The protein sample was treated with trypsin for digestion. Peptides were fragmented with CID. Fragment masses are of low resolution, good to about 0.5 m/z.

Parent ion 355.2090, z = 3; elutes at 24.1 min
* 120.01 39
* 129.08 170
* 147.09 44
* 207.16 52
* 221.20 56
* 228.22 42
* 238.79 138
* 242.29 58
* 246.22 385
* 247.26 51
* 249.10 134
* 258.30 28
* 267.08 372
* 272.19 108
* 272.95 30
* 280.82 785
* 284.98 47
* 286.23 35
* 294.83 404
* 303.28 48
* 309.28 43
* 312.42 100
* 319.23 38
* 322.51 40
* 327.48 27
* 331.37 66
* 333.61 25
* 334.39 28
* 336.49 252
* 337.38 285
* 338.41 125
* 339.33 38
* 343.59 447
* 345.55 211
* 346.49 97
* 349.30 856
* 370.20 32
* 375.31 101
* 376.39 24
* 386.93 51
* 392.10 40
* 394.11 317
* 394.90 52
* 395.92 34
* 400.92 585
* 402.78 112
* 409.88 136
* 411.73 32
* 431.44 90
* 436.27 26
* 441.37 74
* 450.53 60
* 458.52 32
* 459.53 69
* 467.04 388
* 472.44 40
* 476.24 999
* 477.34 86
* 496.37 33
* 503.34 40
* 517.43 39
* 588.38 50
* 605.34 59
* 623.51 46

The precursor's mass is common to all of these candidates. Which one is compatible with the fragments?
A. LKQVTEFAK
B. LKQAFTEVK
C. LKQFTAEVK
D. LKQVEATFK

B: LKQAFTEVK. Looking at matched b and y ions, we get 7 for A, 17 for B, 12 for C and 7 for D.

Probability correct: 99%
Peak labels: 476.24: y4 or y8^2, 349.30: precursor-H2O^3, 400.92: b7-H2O^2, 294.83: b5^2, 246.22: y2, 336.49: b6-H2O^2, 345.55: b6^2, 129.08: y1-H2O, 238.79: y4^2, 409.88: b7^2, 402.78: y7-H2O^2, 375.31: y3, 312.42: y5^2, 441.37: b4, 242.29: b2, 588.38: b5, 623.51: y5, 147.09: y1, 370.20: b3, 376.39: y3+i